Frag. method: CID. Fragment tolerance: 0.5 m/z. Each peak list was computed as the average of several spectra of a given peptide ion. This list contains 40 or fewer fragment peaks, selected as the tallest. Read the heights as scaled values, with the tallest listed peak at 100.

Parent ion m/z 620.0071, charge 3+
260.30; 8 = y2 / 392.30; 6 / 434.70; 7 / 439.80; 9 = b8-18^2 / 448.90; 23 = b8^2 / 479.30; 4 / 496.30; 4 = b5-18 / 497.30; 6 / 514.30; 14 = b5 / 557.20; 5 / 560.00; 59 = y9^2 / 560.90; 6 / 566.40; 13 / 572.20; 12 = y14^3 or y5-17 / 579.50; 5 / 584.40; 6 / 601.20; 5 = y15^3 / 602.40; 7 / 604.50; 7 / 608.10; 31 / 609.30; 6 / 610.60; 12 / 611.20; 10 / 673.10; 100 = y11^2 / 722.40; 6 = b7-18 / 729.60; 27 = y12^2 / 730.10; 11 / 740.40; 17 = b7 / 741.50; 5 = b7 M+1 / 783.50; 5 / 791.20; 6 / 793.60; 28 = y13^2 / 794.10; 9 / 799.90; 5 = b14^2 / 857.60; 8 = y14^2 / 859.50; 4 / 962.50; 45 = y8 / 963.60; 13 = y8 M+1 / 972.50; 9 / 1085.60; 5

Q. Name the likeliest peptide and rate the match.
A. GSQQIIIRPFEDVDIK - near certain

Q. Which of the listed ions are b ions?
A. b5, b7, b8 and b14.

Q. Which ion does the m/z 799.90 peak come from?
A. Ion b14^2 is the peak at m/z 799.90: the first 14 residues (GSQQIIIRPFEDVD), charge 2+.

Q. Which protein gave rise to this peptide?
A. Putative ribosomal recycling factor, mitochondrial (rrf1, O74734), residues 121 to 136.

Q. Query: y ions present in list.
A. y2, y8, y9, y11, y12, y13, y14 and y15.